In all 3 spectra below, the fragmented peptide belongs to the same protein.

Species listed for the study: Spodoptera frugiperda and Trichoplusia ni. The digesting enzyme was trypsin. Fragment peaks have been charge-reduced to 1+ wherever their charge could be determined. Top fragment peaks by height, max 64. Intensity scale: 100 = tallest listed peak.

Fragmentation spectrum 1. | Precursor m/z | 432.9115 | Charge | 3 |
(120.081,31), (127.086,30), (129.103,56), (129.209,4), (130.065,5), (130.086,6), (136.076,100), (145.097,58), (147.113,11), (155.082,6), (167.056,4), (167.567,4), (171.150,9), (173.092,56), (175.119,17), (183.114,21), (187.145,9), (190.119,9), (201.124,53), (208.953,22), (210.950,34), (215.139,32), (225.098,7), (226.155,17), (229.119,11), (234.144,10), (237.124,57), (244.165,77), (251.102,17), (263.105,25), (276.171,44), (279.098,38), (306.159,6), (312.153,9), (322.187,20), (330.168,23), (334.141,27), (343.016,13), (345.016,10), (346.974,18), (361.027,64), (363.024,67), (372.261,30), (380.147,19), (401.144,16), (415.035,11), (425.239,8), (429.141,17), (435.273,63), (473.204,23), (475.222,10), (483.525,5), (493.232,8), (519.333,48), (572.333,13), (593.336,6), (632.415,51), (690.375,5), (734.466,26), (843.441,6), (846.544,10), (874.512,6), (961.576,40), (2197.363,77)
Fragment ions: 147.113 y1 +K | 244.165 y2 +P | 372.261 y3 +K | 519.333 y4 +F | 632.415 y5 +L | 846.544 y7 +IT | 961.576 y8 +D | 173.092 b2 +AT | 129.103 y1-H2O | 130.086 y1-NH3 | 226.155 y2-H2O | 155.082 b2-H2O | 145.097 a2 | 312.153 internal DIT-H2O | 330.168 internal DIT | 380.147 internal TYD | 493.232 internal TYDI | 120.081 imm. F | 136.076 imm. Y
Ranked matches:
#1 ATYDITLFKPK	0.99

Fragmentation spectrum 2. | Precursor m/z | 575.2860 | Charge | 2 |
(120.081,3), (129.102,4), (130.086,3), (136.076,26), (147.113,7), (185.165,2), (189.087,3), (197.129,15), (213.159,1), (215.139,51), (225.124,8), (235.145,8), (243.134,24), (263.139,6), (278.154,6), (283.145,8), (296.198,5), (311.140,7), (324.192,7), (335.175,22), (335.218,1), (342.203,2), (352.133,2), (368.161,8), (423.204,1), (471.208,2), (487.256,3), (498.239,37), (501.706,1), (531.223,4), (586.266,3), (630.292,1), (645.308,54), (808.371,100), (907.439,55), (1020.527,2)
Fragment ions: 147.113 y1 +K | 278.154 y2 +M | 335.175 y3 +G | 498.239 y4 +Y | 645.308 y5 +F | 808.371 y6 +Y | 907.439 y7 +V | 1020.527 y8 +L | 243.134 b2 +EL | 342.203 b3 +V | 129.102 y1-H2O | 130.086 y1-NH3 | 225.124 b2-H2O | 324.192 b3-H2O | 487.256 b4-H2O | 215.139 a2 | 185.165 internal LV-CO | 213.159 internal LV | 235.145 internal VY-CO | 263.139 internal VY | 283.145 internal YF-CO | 311.140 internal YF | 352.133 internal YGM | 368.161 internal FYG | 531.223 internal YFYG | 120.081 imm. F | 136.076 imm. Y
Ranked matches:
#1 ELVYFYGMK	0.99

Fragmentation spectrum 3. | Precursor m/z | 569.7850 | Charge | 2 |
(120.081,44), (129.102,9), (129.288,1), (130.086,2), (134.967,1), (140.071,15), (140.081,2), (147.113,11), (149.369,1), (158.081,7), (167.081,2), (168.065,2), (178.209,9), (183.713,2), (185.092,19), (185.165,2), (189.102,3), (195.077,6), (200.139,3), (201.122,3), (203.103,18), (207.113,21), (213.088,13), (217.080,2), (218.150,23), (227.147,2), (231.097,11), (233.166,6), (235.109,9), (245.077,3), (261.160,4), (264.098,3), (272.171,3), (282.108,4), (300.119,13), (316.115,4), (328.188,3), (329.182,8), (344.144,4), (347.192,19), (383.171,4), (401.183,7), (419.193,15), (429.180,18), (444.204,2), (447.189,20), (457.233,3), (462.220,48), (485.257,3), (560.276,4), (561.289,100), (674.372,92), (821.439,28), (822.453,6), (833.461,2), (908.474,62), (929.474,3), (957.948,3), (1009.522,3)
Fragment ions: 147.113 y1 +K | 218.150 y2 +A | 347.192 y3 +E | 462.220 y4 +D | 561.289 y5 +V | 674.372 y6 +L | 821.439 y7 +F | 908.474 y8 +S | 1009.522 y9 +T | 231.097 b2 +ET | 129.102 y1-H2O | 130.086 y1-NH3 | 200.139 y2-H2O | 201.122 y2-NH3 | 329.182 y3-H2O | 444.204 y4-H2O | 213.088 b2-H2O | 300.119 b3-H2O | 447.189 b4-H2O | 560.276 b5-H2O | 203.103 a2 | 207.113 internal SF-CO | 217.080 internal DE-CO | 233.166 internal FL-CO | 235.109 internal SF | 245.077 internal DE | 261.160 internal FL | 316.115 internal DEA | 328.188 internal LVD | 344.144 internal VDE | 120.081 imm. F
Ranked matches:
#1 ETSFLVDEAK	0.99

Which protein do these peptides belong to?
Aminopeptidase (LOC113497103, A0A7E5VVH8, Trichoplusia ni).

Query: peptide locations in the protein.
ATYDITLFKPK (209-219), ETSFLVDEAK (343-352), ELVYFYGMK (771-779).

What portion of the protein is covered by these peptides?
30/943 residues (3%).